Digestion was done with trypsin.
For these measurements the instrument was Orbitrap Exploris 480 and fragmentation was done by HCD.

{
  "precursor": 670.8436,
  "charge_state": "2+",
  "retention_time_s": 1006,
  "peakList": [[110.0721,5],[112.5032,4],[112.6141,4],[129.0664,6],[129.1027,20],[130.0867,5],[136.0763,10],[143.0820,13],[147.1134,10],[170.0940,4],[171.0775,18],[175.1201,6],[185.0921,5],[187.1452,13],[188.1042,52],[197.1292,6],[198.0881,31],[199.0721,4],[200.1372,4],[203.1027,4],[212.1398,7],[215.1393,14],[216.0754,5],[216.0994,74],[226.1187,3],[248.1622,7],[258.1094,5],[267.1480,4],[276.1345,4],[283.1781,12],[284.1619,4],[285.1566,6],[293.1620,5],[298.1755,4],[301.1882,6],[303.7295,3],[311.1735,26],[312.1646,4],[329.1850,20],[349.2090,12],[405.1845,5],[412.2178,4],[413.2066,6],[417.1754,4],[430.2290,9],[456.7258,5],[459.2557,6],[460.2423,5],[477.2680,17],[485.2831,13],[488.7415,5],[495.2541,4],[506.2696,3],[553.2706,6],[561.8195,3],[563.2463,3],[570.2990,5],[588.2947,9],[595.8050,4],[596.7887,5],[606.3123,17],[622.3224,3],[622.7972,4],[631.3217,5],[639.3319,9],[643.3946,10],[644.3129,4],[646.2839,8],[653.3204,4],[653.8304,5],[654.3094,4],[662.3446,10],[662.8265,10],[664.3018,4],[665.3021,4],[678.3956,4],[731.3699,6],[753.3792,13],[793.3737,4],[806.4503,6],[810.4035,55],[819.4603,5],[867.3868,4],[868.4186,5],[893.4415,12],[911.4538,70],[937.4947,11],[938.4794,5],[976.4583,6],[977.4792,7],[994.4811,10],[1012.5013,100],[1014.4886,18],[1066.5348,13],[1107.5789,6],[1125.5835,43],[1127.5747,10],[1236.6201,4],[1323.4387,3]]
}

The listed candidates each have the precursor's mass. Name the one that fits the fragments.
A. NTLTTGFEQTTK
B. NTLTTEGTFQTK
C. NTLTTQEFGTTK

A; NTLTTGFEQTTK. Counting the matched b and y ions gives 14 for A, 9 for B and 10 for C.

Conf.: very high
Matched peaks:
- 147.1134: y1 +K
- 248.1622: y2 +T
- 349.2090: y3 +T
- 477.2680: y4 +Q
- 606.3123: y5 +E
- 753.3792: y6 +F
- 810.4035: y7 +G
- 911.4538: y8 +T
- 1012.5013: y9 +T
- 1125.5835: y10 +L
- 216.0994: b2 +NT
- 329.1850: b3 +L
- 430.2290: b4 +T
- 588.2947: b6 +TG
- 129.1027: y1-H2O
- 130.0867: y1-NH3
- 459.2557: y4-H2O
- 460.2423: y4-NH3
- 793.3737: y7-NH3
- 893.4415: y8-H2O
- 994.4811: y9-H2O
- 1107.5789: y10-H2O
- 198.0881: b2-H2O
- 199.0721: b2-NH3
- 311.1735: b3-H2O
- 412.2178: b4-H2O
- 413.2066: b4-NH3
- 570.2990: b6-H2O
- 188.1042: a2
- 301.1882: a3
- 185.0921: internal TT-H2O
- 187.1452: internal TL-CO
- 197.1292: internal TL-H2O
- 203.1027: internal TT
- 215.1393: internal TL
- 258.1094: internal EQ